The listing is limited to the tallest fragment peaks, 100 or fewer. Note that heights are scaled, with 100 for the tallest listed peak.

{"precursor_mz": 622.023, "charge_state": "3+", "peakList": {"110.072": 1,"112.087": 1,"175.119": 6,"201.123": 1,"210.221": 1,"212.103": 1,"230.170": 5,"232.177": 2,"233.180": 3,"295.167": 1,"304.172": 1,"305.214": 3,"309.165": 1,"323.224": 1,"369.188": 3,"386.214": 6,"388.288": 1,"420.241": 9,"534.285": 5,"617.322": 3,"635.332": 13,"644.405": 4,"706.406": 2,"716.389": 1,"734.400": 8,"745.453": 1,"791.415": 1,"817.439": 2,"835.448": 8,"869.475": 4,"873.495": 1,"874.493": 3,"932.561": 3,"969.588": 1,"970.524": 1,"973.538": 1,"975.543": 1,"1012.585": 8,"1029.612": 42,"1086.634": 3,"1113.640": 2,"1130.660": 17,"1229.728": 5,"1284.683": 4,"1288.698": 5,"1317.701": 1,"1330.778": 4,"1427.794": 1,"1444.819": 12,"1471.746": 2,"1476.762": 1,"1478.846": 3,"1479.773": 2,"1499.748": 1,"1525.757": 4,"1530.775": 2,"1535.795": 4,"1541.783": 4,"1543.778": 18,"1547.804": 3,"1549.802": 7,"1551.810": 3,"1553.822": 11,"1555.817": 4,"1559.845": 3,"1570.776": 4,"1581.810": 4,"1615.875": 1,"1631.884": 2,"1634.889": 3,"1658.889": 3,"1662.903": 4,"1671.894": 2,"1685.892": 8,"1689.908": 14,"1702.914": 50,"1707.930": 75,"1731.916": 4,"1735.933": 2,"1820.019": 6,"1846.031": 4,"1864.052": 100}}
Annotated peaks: precursor at 1864.052, y7 at 1029.612, y8 at 1130.660, b3 at 635.332, y11 at 1444.819, b1 at 420.241, b5 at 835.448, b4 at 734.400, y7-NH3 at 1012.585, y1 at 175.119, y3 at 386.214, y9 at 1229.728, b2 at 534.285, y10 at 1330.778, K[TMTpro]PN internal at 644.405, b9 at 1478.846, b3-H2O at 617.322, intact tag at 305.214, y3-NH3 at 369.188, y6 at 932.561, b5-H2O at 817.439, y8-NH3 at 1113.640, a4 at 706.406, imm(R-NH3) at 112.087, y11-NH3 at 1427.794, b4-H2O at 716.389, PGG internal at 212.103
Top hit: [TMTpro]-N[Deamidated]NTVTPGGK[TMTpro]PNR
Conf.: 0.99
Mods: a TMTpro tag on the N-terminus, deamidation on N1 and a TMTpro tag on K9
Theoretical neutral mass: 1863.0460 Da
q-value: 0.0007
Organism: Python bivittatus
Precursor neutral mass: 1863.047 Da
Order not shown by the fragments: G7-K9, P10-N11

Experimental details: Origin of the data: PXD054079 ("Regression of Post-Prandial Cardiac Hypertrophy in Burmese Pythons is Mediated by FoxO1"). The sample was prepared from Python bivittatus. Sample conditions: material: heart ventricle tissue; mixed: pooled feeding timepoints (TMT multiplex). Digestion of the proteins employed trypsin. Analysis was carried out on Q Exactive HF-X. Where isotope peaks gave a fragment's charge, it was converted to its singly charged m/z.